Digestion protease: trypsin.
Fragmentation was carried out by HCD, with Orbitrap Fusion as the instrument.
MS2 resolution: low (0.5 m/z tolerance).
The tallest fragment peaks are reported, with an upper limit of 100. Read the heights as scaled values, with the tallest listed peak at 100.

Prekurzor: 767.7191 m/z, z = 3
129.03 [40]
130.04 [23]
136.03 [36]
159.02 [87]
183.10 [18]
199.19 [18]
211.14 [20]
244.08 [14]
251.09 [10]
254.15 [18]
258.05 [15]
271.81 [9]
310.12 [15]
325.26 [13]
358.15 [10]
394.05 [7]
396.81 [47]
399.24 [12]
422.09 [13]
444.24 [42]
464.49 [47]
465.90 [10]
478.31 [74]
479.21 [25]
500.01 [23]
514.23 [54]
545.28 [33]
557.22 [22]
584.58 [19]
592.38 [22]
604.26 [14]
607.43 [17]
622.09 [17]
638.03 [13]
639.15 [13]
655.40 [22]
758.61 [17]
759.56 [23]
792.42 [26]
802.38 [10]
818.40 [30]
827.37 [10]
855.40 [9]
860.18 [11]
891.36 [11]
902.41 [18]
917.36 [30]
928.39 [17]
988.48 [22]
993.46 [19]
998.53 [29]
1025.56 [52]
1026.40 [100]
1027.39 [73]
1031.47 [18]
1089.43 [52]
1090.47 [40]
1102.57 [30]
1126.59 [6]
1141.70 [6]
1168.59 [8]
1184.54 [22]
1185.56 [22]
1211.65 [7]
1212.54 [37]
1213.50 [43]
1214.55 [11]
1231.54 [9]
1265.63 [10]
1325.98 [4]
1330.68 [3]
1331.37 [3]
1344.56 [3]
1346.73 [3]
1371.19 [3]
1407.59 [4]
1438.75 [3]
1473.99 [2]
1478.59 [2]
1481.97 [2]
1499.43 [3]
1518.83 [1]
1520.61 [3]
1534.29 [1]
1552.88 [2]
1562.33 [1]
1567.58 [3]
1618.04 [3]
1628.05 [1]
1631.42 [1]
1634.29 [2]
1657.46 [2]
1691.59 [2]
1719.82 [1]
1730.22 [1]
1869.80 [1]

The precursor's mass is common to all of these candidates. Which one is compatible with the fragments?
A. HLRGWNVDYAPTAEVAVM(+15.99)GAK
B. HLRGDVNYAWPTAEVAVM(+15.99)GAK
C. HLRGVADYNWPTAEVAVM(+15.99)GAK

Answer: B
b and y ion matches: 16 for A, 19 for B and 16 for C.

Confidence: firm, 99%
Peak assignments: y4 (422.09), y6 (592.38), y9 (891.36), y11 (1089.43), y11^2 (545.28), y12^2 (638.03), y13 (1346.73), b2 (251.09), b7 (792.42), b7^2 (396.81), b8^2 (478.31), b9^2 (514.23), b10 (1212.54), b11^2 (655.40), b15^2 (855.40), y1-H2O (129.03), y3-NH3 (258.05), y8-H2O (802.38), a9 (998.53), b9 or y19^2 (1026.40), Imm-Y (136.03), Imm-W (159.02), y11 isotope (1090.47)